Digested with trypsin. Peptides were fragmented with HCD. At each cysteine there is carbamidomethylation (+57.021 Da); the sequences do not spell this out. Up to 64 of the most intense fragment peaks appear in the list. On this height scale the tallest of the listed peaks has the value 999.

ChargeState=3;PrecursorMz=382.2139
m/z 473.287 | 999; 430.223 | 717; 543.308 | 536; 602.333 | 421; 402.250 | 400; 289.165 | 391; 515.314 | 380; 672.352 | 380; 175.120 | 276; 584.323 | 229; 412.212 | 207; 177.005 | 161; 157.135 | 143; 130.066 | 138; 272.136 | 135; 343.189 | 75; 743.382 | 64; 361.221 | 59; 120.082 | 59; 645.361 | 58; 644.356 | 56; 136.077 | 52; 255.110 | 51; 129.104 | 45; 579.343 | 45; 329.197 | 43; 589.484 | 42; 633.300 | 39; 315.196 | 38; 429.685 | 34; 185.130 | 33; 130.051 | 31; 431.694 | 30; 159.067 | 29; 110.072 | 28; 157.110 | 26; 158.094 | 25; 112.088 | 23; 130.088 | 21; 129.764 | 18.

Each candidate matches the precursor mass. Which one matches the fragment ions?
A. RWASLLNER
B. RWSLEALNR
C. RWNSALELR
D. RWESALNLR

Option B: RWSLEALNR.

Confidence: 99%
Assignments: y_4 at 473.29, b_3 at 430.22, b_4 at 543.31, y_5 at 602.33, y_3 at 402.25, y_2 at 289.17, a_4 at 515.31, b_5 at 672.35, y_1 at 175.12, y_5-H2O at 584.32, b_3-H2O at 412.21, internal AL-CO at 157.14, y_2-NH3 at 272.14, b_2 at 343.19, b_6 at 743.38, a_5 at 644.36, a_2 at 315.20, internal AL at 185.13, y_1-H2O at 157.11, y_1-NH3 at 158.09, Imm-R-NH3 at 112.09